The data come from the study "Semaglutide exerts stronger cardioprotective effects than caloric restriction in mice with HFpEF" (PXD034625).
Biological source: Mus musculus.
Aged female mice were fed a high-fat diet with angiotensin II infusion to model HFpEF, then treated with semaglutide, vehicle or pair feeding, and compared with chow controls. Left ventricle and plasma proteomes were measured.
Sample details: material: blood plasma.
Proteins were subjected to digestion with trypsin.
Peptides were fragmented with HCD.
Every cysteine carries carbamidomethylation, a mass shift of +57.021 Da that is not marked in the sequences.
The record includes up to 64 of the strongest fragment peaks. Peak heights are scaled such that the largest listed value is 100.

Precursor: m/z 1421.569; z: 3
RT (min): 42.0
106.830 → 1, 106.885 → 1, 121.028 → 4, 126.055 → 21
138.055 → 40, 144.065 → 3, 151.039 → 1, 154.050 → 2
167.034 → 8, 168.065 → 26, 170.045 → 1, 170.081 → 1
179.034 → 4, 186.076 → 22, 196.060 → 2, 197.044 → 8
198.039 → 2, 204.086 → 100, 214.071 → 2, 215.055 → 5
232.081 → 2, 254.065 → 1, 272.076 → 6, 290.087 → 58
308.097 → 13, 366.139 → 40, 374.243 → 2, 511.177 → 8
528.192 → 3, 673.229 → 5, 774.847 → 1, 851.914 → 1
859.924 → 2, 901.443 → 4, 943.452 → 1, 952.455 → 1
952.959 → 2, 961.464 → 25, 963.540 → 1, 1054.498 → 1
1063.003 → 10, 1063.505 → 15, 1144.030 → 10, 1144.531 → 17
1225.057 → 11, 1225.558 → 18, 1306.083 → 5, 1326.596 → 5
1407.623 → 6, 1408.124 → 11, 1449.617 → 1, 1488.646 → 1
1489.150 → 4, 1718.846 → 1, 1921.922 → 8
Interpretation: no reliable match
Precursor neutral mass: 4261.685 Da